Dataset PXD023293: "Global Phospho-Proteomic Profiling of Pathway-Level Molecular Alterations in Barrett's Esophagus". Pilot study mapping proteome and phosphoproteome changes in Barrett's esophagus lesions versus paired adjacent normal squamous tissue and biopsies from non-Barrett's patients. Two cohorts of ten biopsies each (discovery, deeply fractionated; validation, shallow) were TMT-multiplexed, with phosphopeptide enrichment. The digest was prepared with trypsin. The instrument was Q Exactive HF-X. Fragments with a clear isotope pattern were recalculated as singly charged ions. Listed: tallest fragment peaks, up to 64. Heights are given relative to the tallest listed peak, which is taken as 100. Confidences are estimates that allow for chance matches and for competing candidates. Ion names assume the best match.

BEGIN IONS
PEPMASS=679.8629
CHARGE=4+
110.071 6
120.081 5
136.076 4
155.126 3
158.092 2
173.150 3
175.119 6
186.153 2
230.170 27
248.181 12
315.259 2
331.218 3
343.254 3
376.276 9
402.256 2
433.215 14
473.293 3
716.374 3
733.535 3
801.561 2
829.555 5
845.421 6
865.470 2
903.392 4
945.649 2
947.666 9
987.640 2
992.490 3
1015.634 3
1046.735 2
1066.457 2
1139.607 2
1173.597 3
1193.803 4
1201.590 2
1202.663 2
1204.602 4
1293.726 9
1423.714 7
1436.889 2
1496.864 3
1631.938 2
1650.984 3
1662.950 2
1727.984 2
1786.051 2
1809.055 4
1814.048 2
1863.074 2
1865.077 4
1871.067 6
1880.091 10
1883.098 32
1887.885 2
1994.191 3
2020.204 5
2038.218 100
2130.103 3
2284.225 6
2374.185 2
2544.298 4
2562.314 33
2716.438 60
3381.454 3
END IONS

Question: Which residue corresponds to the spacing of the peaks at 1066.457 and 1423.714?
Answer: It works out to 357.257, which fits lysine (K) with a TMT 6/10/11-plex tag (residue mass 357.258).

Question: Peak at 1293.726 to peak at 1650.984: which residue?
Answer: Between the peaks lies a gap of 357.258, matching lysine (K) with a TMT 6/10/11-plex tag, for which the residue mass is 357.258.

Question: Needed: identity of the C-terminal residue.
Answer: R = arginine.

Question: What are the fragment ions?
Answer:
136.08 imm(Y)
158.09 y_1-NH3
175.12 y_1
230.17 whole tag
315.26 a_1
343.25 b_1
433.22 y_5
801.56 a_3
829.56 b_3
903.39 y_11
987.64 a_4
1015.63 b_4
1066.46 y_12
1293.73 b_6
1423.71 y_13
1650.98 b_7
1786.05 a_8
1814.05 b_8
1871.07 b_9
1887.89 y_16
2284.23 b_14
2374.19 y_18
2716.44 p

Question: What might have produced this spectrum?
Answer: [TMT6plex]-IK[TMT6plex]EWYDK[TMT6plex]YGPGSGDGGSGR
Estimated confidence: 99%

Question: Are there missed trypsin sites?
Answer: 2, located after K2 and K7.

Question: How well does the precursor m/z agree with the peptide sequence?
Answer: Computed m/z 679.8629, giving 0.0 ppm error.

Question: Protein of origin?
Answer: Keratin, type I cytoskeletal 24 (KRT24, Q2M2I5), residues 172 to 190.

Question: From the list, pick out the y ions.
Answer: y1, y5, y11, y12, y13, y16 and y18.